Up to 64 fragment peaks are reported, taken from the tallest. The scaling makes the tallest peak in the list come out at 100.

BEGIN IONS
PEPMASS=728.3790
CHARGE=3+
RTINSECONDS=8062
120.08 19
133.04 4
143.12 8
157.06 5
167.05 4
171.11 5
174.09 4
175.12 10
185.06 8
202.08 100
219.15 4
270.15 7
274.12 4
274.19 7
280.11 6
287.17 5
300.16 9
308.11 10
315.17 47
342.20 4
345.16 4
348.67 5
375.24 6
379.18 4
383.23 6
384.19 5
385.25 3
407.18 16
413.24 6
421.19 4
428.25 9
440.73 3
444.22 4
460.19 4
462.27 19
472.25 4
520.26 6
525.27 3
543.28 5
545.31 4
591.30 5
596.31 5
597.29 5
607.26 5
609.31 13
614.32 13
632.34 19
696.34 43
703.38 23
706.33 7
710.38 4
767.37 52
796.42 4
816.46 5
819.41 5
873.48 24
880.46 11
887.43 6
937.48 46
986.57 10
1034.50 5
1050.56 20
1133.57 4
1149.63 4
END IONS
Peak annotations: 120.08 (immonium F), 133.04 (immonium C(cam)), 143.12 (internal-LG-CO), 171.11 (internal-LG), 174.09 (a2), 175.12 (y1), 185.06 (b2-NH3), 202.08 (b2), 274.12 (internal-IC[+57.0215]), 274.19 (y2), 280.11 (internal-C[+57.0215]F-CO), 287.17 (a3), 300.16 (internal-LDA), 308.11 (internal-C[+57.0215]F), 315.17 (b3), 342.20 (internal-ILD), 345.16 (internal-AIC[+57.0215]), 348.67 (y6++), 375.24 (y3), 384.19 (y7++), 407.18 (internal-C[+57.0215]FV), 413.24 (internal-ILDA), 421.19 (internal-IC[+57.0215]F), 428.25 (b4), 440.73 (y8++), 460.19 (internal-DAIC[+57.0215]), 462.27 (y4), 520.26 (internal-IC[+57.0215]FV), 525.27 (b5-H2O), 543.28 (b5), 545.31 (y5-CH4SO), 591.30 (y5-H2O), 596.31 (b6-H2O), 597.29 (b6-NH3), 609.31 (y5), 614.32 (b6), 632.34 (y6-CH4SO), 696.34 (y6), 703.38 (y7-CH4SO), 710.38 (b7-NH3), 767.37 (y7), 816.46 (y8-CH4SO), 873.48 (y9-CH4SO), 880.46 (y8), 887.43 (b8), 937.48 (y9), 986.57 (y10-CH4SO), 1034.50 (b9), 1050.56 (y10), 1133.57 (b10), 1149.63 (y11)
Peptide: SNILDAIC[+57.0215]FVLGIASM[+15.9949]STVR [confident]
Molecular formula: C94H159N25O30S2; Monoisotopic mass: 2182.1126 Da; Error: +1.2 ppm; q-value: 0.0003; Precursor neutral mass: 2182.115 Da; Residues the ladder does not order: S1-N2, I7-C8

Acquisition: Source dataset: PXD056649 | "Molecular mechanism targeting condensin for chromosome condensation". Species: Saccharomyces cerevisiae. Recorded for this sample: material: recombinant full-length Sgo1 with condensin holo-complex; treatment: BS3 crosslinking; extract: gel band, GluC then trypsin digest. Cleavage enzyme: trypsin. Instrument of acquisition: Orbitrap Fusion Lumos.